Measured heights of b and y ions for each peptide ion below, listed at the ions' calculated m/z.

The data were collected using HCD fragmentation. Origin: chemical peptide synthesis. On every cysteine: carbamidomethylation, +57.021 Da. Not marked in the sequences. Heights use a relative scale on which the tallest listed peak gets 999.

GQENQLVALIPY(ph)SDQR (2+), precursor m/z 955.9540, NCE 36
175.119 120 y1
186.087 110 b2
303.178 729 y2
315.130 30 b3
429.173 70 b4
557.231 80 b5
670.315 30 b6
845.319 999 y6
958.403 330 y7
1071.487 240 y8
1142.524 509 y9
1241.593 280 y10
1354.677 110 y11

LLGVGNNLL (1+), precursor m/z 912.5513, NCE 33
227.175 569 b2
284.197 999 b3
383.265 170 b4
440.287 70 b5
554.330 180 b6
668.373 440 b7
686.383 130 y7
781.457 210 b8

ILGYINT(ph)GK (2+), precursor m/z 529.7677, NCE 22
227.175 350 b2
284.197 40 b3
447.260 30 b4
473.226 90 y8^2
499.191 40 y4
612.275 90 y5
775.339 50 y6
832.360 999 y7
945.444 170 y8